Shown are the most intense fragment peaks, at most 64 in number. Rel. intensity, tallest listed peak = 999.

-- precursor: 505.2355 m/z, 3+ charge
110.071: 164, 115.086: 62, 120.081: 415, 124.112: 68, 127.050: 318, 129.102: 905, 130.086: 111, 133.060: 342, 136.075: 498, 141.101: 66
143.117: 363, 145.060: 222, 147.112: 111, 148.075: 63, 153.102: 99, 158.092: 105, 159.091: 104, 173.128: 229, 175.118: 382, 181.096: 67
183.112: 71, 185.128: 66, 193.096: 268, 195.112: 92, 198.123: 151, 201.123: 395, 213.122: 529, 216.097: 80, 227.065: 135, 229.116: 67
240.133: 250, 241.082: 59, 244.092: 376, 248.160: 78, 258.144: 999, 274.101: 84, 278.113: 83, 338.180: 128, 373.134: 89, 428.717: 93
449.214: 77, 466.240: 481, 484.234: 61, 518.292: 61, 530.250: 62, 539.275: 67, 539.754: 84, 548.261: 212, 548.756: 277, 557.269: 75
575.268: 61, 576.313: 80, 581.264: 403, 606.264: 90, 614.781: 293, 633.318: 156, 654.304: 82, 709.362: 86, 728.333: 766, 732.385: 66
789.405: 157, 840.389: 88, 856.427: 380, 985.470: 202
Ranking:
  (+57.02)-DIDQEKFDQYR	low
  D(+57.02)IDQEKFDQYR	very low
Same sequence; the site is what is uncertain.
Measured neutral mass: 1512.685 Da
Fragment matches under the best match: 258.14 a2+; 728.33 y5+; 136.08 imm. Y; 466.24 y3+; 120.08 imm. F; 581.26 y4+; 201.12 internal ID-CO; 175.12 y1+; 856.43 y6+; 244.09 internal DQ; 614.78 y9++; 548.76 y8-NH3++; 145.06 a1+; 548.26 y8-H2O++; 985.47 y7+; 338.18 y2+; 158.09 y1-NH3+; 428.72 y6++; 606.26 y9-NH3++; 373.13 internal DQE; 216.10 internal DQ-CO; 449.21 y3-NH3+; 557.27 y8++; 229.12 internal ID; 484.23 y7-H2O++

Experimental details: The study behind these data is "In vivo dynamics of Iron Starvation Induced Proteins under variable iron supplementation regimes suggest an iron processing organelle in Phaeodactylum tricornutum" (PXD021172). The sample derives from Phaeodactylum tricornutum. Conditions of this sample: material: cells. The protease used was trypsin. Acquired on Q Exactive Plus.